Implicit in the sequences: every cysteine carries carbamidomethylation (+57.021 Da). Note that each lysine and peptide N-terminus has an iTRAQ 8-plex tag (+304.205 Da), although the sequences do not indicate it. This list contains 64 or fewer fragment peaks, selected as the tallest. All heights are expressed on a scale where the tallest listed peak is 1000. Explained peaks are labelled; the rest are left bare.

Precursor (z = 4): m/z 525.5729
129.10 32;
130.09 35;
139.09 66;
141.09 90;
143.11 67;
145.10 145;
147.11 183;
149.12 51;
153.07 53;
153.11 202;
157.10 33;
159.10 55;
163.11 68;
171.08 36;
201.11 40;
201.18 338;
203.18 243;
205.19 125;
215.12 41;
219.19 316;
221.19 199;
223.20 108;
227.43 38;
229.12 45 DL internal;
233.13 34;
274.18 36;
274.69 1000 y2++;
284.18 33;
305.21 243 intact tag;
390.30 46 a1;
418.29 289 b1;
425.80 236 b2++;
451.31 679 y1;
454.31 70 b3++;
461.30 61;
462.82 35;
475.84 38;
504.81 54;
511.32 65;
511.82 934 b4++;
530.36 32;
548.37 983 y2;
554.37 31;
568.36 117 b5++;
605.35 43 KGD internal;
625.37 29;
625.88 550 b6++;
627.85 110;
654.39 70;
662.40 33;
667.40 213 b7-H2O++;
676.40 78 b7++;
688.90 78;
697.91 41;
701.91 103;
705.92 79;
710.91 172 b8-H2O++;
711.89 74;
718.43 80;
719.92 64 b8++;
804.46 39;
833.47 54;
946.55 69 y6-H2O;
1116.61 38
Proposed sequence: IKGDLDTSIPK
How sure: 0.99
Next best: none
Mods: only the fixed ones; Chemical formula: C73[13C]21H163N22[15N]3O27; Precursor error: -6.7 ppm; Bonds covered: 10 of 10; Residues whose order the peaks leave open: none

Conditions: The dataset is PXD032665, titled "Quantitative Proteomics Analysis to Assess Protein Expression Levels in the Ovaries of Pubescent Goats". The sample was obtained from Capra hircus. The study compares ovarian protein abundance between prepubertal and pubertal goats of an indigenous breed to find proteins linked to puberty onset. Left ovaries from three prepubertal and three pubertal goats were labelled with iTRAQ, pooled and analysed together by LC-MS/MS. Proteins were digested with trypsin. The instrument used was Q Exactive HF.